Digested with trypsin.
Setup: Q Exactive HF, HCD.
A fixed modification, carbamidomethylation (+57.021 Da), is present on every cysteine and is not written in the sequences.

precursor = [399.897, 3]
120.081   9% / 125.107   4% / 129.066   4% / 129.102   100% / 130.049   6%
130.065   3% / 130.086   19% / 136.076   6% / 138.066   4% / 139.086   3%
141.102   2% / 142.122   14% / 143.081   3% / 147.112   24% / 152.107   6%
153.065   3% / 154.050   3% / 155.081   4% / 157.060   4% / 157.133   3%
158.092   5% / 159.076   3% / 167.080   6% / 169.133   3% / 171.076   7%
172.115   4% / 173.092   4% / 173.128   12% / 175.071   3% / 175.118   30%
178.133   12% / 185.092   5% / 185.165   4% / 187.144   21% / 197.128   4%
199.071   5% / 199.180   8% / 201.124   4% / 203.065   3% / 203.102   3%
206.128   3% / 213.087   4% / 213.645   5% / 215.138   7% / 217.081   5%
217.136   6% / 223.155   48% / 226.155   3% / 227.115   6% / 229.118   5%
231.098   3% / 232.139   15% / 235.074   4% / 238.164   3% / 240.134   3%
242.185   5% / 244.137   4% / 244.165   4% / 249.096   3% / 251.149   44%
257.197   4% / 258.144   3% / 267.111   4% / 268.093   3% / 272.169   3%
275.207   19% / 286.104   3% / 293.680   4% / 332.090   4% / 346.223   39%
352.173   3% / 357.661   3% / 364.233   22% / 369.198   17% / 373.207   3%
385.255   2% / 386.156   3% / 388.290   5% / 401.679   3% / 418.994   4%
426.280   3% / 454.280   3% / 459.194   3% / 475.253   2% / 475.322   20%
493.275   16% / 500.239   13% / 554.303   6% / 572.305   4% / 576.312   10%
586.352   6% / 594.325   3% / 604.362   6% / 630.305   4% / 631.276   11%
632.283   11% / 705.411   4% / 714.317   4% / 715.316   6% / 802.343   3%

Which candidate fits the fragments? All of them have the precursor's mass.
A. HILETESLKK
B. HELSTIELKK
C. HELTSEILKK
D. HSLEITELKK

Selected: A, HILETESLKK. The number of matched b and y ions is 11 for A, 4 for B, 4 for C and 3 for D.

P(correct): 0.99
Peak identities: y1 = 147.112 | y2 = 275.207 | y3 = 388.290 | y4 = 475.322 | y4(2+) = 238.164 | y5 = 604.362 | y6 = 705.411 | b2 = 251.149 | b3 = 364.233 | b4 = 493.275 | b5 = 594.325 | y1-H2O = 129.102 | y1-NH3 = 130.086 | y2-H2O = 257.197 | y5-H2O = 586.352 | y5-H2O(2+) = 293.680 | b3-H2O = 346.223 | b5-H2O = 576.312 | a2 = 223.155